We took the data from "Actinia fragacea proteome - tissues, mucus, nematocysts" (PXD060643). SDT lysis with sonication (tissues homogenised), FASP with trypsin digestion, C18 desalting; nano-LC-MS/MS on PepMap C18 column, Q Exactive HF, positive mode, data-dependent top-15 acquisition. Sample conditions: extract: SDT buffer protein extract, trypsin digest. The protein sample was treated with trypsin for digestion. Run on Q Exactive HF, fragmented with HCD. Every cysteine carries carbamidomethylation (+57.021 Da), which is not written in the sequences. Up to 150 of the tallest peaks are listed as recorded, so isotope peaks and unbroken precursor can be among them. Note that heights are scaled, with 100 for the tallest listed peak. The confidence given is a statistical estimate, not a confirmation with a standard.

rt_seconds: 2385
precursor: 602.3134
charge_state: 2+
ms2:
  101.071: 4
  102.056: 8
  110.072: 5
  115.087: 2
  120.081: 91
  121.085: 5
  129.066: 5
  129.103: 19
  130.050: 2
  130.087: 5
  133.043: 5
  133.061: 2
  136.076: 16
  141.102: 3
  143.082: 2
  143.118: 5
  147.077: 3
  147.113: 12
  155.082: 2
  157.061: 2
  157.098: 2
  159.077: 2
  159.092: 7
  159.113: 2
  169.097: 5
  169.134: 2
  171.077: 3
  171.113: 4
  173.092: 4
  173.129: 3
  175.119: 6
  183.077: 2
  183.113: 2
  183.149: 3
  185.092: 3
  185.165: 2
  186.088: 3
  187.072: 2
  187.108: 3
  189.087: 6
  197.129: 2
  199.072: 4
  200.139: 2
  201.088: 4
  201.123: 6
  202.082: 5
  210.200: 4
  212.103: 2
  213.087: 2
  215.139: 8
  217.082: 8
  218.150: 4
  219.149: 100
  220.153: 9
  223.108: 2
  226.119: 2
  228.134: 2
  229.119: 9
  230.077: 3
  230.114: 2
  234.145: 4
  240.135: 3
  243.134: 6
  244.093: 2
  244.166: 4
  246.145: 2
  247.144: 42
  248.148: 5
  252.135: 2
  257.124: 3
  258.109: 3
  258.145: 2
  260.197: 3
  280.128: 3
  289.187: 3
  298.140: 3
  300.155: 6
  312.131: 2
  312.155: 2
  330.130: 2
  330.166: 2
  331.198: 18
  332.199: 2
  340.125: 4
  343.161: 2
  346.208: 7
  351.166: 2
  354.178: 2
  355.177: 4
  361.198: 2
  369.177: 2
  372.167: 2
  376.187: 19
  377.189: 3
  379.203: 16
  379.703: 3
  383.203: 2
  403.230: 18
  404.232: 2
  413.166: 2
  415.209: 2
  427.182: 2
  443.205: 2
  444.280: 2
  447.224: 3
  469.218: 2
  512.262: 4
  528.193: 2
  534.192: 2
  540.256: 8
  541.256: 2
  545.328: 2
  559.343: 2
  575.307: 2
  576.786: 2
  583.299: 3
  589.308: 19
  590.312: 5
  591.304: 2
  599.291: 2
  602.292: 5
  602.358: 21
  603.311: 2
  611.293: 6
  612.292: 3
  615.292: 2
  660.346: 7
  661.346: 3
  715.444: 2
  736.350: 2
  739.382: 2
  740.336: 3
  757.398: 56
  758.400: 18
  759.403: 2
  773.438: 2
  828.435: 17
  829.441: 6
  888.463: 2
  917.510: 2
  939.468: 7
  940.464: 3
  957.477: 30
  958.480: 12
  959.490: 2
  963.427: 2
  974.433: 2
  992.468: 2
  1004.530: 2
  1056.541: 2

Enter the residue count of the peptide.
12 residues long.

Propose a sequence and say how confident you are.
1. FVEAPAWGGAAK | firm

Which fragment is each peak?
* 147.113 = y1
* 218.150 = y2
* 289.187 = y3
* 346.208 = y4
* 403.230 = y5
* 589.308 = y6
* 660.346 = y7
* 757.398 = y8
* 379.203 = y8(2+)
* 828.435 = y9
* 957.477 = y10
* 1056.541 = y11
* 247.144 = b2
* 376.187 = b3
* 447.224 = b4
* 129.103 = y1-18
* 130.087 = y1-17
* 200.139 = y2-18
* 201.123 = y2-17
* 939.468 = y10-18
* 219.149 = a2
* 101.071 = internal GA-28
* 115.087 = internal AA-28
* 129.066 = internal GA
* 141.102 = internal AP-28
* 143.082 = internal AA
* 169.097 = internal AP
* 173.092 = internal EA-28
* 183.077 = internal EA-18
* 186.088 = internal GGA
* 201.088 = internal EA
* 229.119 = internal VE
* 240.135 = internal APA
* 257.124 = internal GGAA
* 280.128 = internal EAP-18
* 298.140 = internal EAP
* 300.155 = internal VEA
* 355.177 = internal PAW
* 369.177 = internal EAPA
* 372.167 = internal AWGG
* 469.218 = internal PAWGG
* 540.256 = internal PAWGGA
* 102.056 = imm E
* 120.081 = imm F
* 159.092 = imm W
* 121.085 = imm F M+1
* 220.153 = a2 M+1
* 248.148 = b2 M+1
* 377.189 = b3 M+1
* 379.703 = y8(2+) M+1
* 404.232 = y5 M+1
* 541.256 = internal PAWGGA M+1
* 590.312 = y6 M+1
* 661.346 = y7 M+1
* 758.400 = y8 M+1
* 759.403 = y8 M+2
* 829.441 = y9 M+1
* 940.464 = y10-18 M+1
* 958.480 = y10 M+1
* 959.490 = y10 M+2

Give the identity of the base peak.
The peak at m/z 219.149 comes from a2, that is, the first 2 residues (FV), charge 1+, minus CO.

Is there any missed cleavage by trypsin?
No missed sites.

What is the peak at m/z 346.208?
The ion y4 gives the peak at m/z 346.208; it corresponds to the last 4 residues (GAAK), charge 1+.